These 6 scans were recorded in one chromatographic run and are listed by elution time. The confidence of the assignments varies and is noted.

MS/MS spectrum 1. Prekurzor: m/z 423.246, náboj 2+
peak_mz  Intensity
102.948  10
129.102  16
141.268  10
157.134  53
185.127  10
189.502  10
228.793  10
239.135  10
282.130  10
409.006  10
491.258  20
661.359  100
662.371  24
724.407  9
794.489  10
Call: AIGLSTQR
Confidence: about even
Alternatives: -
Labelled peaks: 491.258 -> y4 | 661.359 -> y6 | 185.127 -> b2 | 157.134 -> a2

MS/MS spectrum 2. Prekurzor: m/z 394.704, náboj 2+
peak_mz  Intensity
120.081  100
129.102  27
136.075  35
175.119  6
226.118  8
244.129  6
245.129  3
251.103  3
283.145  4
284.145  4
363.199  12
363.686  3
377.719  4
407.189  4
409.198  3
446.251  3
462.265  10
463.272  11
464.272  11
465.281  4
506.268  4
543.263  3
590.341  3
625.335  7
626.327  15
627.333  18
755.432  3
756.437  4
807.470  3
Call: no peptide assigned

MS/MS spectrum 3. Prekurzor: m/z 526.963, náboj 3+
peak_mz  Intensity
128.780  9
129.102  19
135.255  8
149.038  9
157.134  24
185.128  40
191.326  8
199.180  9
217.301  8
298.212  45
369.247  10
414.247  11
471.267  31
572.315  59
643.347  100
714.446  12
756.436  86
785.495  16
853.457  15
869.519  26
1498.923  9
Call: unknown
Several fragments fit a peptide of similar m/z: ALIIATGAAPR, 2+, precursor 527.32. Ions: 185.128 -> b2 | 298.212 -> b3 | 414.247 -> y4 | 471.267 -> y5 | 572.315 -> y6 | 643.347 -> y7 | 756.436 -> y8 | 869.519 -> y9

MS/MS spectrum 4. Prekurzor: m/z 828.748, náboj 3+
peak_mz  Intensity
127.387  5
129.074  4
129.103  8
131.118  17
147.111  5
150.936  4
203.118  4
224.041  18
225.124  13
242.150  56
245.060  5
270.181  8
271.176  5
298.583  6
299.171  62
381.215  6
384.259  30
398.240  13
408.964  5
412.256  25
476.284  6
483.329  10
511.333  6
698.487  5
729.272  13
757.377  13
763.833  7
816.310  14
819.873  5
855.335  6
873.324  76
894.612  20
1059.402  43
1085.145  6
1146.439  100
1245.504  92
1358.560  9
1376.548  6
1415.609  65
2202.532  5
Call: no reliable match

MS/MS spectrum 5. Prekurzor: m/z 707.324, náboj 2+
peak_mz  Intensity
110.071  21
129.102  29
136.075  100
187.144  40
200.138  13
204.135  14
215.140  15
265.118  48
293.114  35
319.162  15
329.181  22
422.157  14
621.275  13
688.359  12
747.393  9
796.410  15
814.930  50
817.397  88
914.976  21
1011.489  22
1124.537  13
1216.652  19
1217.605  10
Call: unknown

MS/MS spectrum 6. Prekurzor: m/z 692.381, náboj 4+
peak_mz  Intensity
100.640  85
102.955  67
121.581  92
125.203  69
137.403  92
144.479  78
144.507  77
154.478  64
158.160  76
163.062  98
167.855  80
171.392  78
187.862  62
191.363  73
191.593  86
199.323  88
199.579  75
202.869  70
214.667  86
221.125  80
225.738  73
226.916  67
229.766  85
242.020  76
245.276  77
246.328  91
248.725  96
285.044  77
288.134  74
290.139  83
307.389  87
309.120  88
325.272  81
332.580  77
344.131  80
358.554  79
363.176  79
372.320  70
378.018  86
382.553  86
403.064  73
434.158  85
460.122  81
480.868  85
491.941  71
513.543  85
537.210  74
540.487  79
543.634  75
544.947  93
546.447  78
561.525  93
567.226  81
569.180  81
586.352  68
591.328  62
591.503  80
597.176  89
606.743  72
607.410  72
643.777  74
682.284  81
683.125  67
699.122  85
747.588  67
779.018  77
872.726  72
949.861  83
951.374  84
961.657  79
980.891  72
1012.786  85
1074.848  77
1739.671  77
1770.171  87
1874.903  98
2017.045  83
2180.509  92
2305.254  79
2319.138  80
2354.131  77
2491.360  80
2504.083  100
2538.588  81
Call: no reliable match

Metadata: Sampled organism(s): Eubacterium maltosivorans. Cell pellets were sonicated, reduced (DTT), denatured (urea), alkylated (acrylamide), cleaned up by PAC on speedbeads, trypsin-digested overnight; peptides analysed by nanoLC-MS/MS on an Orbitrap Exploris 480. Experimental condition: material: cells; medium: basal medium with 2.5 g/L peptone and 2.5 g/L yeast extract; treatment: betaine; dose: 20 mM; time: late exponential phase. For digestion, trypsin was used. Instrument: Orbitrap Exploris 480; fragmentation: HCD.